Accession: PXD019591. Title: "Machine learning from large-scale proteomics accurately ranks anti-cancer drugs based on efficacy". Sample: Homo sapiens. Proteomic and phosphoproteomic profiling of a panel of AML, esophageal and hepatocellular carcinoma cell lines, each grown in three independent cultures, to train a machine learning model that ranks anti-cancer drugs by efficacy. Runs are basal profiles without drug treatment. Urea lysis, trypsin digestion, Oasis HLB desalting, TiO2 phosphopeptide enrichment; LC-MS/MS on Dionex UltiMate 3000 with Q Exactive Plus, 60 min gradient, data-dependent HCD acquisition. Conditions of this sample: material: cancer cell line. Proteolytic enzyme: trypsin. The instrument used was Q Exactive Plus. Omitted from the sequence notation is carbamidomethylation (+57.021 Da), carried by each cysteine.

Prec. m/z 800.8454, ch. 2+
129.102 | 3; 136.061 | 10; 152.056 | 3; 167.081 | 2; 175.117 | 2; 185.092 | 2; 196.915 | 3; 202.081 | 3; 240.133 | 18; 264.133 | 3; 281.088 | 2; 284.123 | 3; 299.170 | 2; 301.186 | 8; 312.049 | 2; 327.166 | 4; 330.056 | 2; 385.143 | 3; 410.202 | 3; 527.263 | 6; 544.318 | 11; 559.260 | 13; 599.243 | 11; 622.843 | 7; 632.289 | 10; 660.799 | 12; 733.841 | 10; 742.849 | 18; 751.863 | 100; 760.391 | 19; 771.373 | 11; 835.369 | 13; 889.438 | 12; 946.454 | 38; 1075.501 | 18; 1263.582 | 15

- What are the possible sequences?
  S(ph)LGSTEGESESRPGK
Conf.: 99%

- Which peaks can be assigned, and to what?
  129.102 (y1-H2O) | 240.133 (b3-H3PO4) | 281.088 (b2) | 301.186 (y3) | 327.166 (b4-H3PO4) | 544.318 (y5) | 632.289 (y12++) | 660.799 (y13++) | 751.863 (precursor-H3PO4++) | 760.391 (y7) | 889.438 (y8) | 946.454 (y9) | 1075.501 (y10) | 1263.582 (y12)

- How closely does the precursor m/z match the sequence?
  The calculated m/z is 800.8462, so the error is -0.9 ppm.

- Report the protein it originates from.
  Regulator of G-protein signaling 14 (RGS14, O43566), residues 288 to 302.

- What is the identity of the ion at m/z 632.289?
  The peak at m/z 632.289 is the ion y12++, which here means the last 12 residues (STEGESESRPGK), charge 2+.